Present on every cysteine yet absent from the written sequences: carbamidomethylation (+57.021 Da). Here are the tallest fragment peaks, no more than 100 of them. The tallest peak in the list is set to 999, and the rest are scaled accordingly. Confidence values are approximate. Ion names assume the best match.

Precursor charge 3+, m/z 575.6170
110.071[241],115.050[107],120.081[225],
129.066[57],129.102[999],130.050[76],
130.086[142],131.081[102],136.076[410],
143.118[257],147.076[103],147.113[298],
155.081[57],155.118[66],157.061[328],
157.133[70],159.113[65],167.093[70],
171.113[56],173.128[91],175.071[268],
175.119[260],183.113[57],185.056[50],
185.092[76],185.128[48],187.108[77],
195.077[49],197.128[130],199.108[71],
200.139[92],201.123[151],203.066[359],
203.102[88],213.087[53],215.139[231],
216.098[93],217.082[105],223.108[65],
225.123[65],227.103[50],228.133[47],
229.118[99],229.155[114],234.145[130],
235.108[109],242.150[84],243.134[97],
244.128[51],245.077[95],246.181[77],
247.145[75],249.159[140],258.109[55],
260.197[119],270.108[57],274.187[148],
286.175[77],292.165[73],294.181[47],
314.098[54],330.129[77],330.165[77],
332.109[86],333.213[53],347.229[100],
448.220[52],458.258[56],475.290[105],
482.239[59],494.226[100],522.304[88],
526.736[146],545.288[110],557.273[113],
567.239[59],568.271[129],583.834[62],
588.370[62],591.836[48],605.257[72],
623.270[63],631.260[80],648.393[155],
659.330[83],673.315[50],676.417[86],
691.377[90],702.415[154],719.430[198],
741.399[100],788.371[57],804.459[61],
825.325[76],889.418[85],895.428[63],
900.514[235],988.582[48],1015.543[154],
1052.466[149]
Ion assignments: 147.113 y1 +K, 234.145 y2 +S, 347.229 y3 +L, 475.290 y4 +Q, 588.370 y5 +I, 702.415 y6 +N, 900.514 y8 +PT, 1015.543 y9 +D, 203.066 b2 +SD, 332.109 b3 +E, 825.325 b7, 129.102 y1-H2O, 130.086 y1-NH3, 458.258 y4-NH3, 286.175 y5-NH3²⁺, 185.056 b2-H2O, 314.098 b3-H2O, 175.071 a2, 494.226 int. SYKD, 136.076 imm Y
Top hit: SDESYKDPTNIQLSK
Assignment confidence: 0.99
Close rivals: none
Modified residues: none
Theoretical neutral mass: 1723.8265 Da
Precursor mass error: +1.6 ppm
Species: Bos taurus
Specificity: one end was not made by the enzyme
Residues the ladder does not order: S1-D2, S4-K6, P8-T9

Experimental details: The sample analysed here came from Bos taurus. Sample conditions: material: rod outer segment membranes. The protease used was trypsin. MS/MS on Orbitrap Exploris 480, fragmentation by HCD.